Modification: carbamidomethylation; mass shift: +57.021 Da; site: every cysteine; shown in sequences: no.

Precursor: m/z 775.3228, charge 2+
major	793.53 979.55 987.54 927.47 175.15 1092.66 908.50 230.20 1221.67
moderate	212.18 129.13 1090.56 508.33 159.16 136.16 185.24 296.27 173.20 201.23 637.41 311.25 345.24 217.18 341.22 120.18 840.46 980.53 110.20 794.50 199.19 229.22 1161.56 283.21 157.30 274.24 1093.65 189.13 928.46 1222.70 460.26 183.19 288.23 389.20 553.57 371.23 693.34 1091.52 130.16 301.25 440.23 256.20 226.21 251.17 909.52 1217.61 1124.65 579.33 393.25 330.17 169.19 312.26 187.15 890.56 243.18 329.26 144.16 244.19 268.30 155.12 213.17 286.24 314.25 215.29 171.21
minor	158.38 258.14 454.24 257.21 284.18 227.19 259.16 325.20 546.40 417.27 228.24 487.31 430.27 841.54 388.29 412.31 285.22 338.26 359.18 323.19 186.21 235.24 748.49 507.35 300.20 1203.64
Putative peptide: DTGDAYSFNWSMR (high)
Mods: none
Formula: C67H92N18O23S
Calculated monoisotopic mass: 1548.6303 Da
Precursor error: +0.5 ppm
Backbone bonds with an ion: 10 of 12
From protein: Pyrimidine/purine nucleotide 5'-monophosphate nucleosidase (ppnN, P0ADS0)
Residues: 342-354
Protein's organism: Escherichia coli
Precursor neutral mass: 1548.631 Da
Identified fragments:
m/z 120.18: imm F
m/z 136.16: imm Y
m/z 159.16: imm W
m/z 175.15: y1
m/z 189.13: a2
m/z 199.19: b2-H2O
m/z 217.18: b2
m/z 256.20: b3-H2O
m/z 274.24: b3
m/z 288.23: y2-H2O
m/z 371.23: b4-H2O
m/z 389.20: b4
m/z 393.25: y3
m/z 460.26: b5
m/z 579.33: y4
m/z 693.34: y5
m/z 840.46: y6
m/z 841.54: y6 iso1
m/z 927.47: y7
m/z 928.46: y7 iso1
m/z 1090.56: y8
m/z 1091.52: y8 iso1
m/z 1161.56: y9

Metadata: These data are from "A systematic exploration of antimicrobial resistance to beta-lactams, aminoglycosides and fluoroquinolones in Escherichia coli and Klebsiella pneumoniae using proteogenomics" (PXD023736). Source species: Escherichia coli. Conditions of this sample: material: cell pellet; medium: Mueller-Hinton II broth; time: overnight culture. Digest: trypsin. Recorded with HCD fragmentation (instrument: Orbitrap Fusion Lumos). Fragments were measured at unit resolution, so match them within 0.5 m/z.